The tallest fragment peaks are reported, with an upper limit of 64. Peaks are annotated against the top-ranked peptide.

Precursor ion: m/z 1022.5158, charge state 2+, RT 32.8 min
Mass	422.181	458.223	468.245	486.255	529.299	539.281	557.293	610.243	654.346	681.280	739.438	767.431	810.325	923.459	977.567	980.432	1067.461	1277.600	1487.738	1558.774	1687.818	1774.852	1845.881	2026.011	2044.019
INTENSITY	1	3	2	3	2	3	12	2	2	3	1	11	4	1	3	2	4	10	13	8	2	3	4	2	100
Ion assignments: y3 (422.181), y5 (610.243), y6 (681.280), y7 (810.325), y9 (980.432), y10 (1067.461), y12 (1277.600), y14 (1487.738), y15 (1558.774), y16 (1687.818), y17 (1774.852), y18 (1845.881), b5 (486.255), b6 (557.293), b7 (654.346), b8 (767.431), b10 (977.567), b5-H2O (468.245), b6-H2O (539.281), a6 (529.299), a8 (739.438), precursor (2044.019)
Suggested sequence: VVASEAPLPISGIEAGMC[+57.0215]SR
Posterior probability: 99%
Mods: carbamidomethylation on C18
Formula: C86H146N24O29S2
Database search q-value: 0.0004
Protein match: Hemopexin (hpxb, A0A8C7SZC7)
Location: 384-403
Order not fixed by the main ion series: P9-I10, G12-I13, G16-M17, C18-R20

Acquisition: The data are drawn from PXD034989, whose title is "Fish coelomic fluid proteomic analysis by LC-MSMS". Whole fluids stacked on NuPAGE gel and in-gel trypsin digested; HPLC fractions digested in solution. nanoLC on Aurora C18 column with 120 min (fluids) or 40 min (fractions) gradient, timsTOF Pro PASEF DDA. Sample details: organism: Oncorhynchus mykiss. The protein sample was treated with trypsin for digestion. Acquisition was done on timsTOF Pro.